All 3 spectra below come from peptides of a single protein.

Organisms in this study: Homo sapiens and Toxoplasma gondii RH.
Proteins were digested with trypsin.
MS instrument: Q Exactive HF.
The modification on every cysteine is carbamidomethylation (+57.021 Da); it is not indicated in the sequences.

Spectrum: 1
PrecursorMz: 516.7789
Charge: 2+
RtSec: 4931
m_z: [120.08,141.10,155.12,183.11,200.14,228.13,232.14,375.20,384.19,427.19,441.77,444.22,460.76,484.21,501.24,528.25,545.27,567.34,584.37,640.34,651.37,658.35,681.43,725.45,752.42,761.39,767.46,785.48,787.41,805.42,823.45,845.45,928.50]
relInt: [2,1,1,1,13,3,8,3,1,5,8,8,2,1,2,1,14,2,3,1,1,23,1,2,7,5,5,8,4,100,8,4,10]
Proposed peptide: NIFLTPDGR (confidence 99%)
Peak identities:
- imm F, 120.08
- a_2, 200.14
- b_2, 228.13
- y_2, 232.14
- b_3, 375.20
- y_4-NH3, 427.19
- y_4, 444.22
- y_5, 545.27
- y_6-H2O, 640.34
- y_6, 658.35
- y_7-H2O, 787.41
- y_7, 805.42

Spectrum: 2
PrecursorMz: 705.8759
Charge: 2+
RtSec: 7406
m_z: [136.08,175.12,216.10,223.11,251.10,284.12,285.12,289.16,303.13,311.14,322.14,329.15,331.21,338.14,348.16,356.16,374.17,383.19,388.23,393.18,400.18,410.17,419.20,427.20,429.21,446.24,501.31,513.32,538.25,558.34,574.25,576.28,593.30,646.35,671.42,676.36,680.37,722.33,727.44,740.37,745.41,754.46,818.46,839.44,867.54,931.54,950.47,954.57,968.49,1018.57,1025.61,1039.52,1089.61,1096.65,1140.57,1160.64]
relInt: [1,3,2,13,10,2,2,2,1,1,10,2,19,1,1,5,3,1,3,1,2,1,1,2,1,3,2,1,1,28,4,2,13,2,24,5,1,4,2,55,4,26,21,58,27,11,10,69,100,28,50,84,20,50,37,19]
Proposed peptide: SYAASLM(+15.99)IGLVNR (confidence 99%)
Peak identities:
- imm Y, 136.08
- y_1, 175.12
- a_2, 223.11
- b_2, 251.10
- y_2, 289.16
- b_3, 322.14
- int SLM(+15.99), 348.16
- y_3, 388.23
- b_4, 393.18
- int ASLM(+15.99), 419.20
- y_4, 501.31
- y_5, 558.34
- y_6, 671.42
- b_7-H2O, 722.33
- y_7-CH4SO, 754.46
- y_7, 818.46
- y_8-CH4SO, 867.54
- y_8, 931.54
- y_9-CH4SO, 954.57
- y_9, 1018.57
- y_10-CH4SO, 1025.61
- y_10, 1089.61
- y_11-CH4SO, 1096.65
- y_11, 1160.64

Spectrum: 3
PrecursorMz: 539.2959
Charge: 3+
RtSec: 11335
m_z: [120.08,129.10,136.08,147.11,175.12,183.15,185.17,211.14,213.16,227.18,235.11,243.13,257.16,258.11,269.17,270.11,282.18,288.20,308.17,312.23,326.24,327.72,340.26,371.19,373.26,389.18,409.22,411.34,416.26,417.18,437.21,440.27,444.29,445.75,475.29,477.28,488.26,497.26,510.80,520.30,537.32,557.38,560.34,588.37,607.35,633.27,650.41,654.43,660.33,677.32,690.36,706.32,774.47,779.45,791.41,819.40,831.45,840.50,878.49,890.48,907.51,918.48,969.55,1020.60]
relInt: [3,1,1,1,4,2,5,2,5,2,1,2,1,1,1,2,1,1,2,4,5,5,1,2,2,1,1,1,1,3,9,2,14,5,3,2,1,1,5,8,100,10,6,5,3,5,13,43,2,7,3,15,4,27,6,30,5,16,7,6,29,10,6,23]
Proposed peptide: EASFVLEGEPLAVVR (confidence 99%)
Peak identities:
- imm F, 120.08
- y_1, 175.12
- y_2-NH3, 257.16
- b_3-H2O, 270.11
- int PLA, 282.18
- y_6++, 327.72
- y_3, 373.26
- b_4-H2O, 417.18
- y_4, 444.29
- y_5, 557.38
- y_6, 654.43
- y_8, 840.50
Probable second peptide in the scan: LGHEPGDLVLVIQELPHKR (4+), giving b_3 308.17, b_4 437.21, y_5 650.41, b_7 706.32, y_6 779.45, b_8 819.40, y_7 907.51, y_8 1020.60

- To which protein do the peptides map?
  Phosphorylase family protein (BN1205_094720, A0A0F7V4E5, Toxoplasma gondii).

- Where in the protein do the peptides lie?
  NIFLTPDGR (8-16), EASFVLEGEPLAVVR (92-106), SYAASLMIGLVNR (249-261).

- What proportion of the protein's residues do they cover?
  They cover 12% of the protein, 37 of its 303 residues.